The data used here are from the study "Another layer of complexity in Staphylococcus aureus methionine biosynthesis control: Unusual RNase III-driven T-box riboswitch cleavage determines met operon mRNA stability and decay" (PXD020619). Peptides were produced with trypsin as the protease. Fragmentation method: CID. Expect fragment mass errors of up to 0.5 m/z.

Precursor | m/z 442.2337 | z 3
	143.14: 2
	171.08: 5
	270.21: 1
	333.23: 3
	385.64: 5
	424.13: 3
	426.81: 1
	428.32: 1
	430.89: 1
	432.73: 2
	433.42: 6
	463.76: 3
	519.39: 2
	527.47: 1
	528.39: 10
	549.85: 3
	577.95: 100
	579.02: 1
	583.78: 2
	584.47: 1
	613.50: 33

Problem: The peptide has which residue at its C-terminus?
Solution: Residue: lysine (K).

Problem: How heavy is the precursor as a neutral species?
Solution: The m/z less the proton mass (1.00728), all multiplied by 3, is 1323.679 Da.

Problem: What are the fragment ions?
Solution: y8 2+ 463.76, y9 2+ 528.39, y10 2+ 577.95, y10 3+ 385.64, y11 2+ 613.50, b2 171.08, y9-H2O 2+ 519.39, a2 143.14

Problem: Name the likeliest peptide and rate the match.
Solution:
1. VAVEALHENSQK [99%]

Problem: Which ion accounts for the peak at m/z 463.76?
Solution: m/z 463.76 is assigned as y8 2+, that is, the last 8 residues (ALHENSQK), charge 2+.

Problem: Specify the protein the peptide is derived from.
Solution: Chaperonin GroEL (groEL, A6QIM7), residues 125 to 136.

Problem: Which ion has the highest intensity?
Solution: Assignment for m/z 577.95: y10 2+, i.e. the last 10 residues (VEALHENSQK), charge 2+.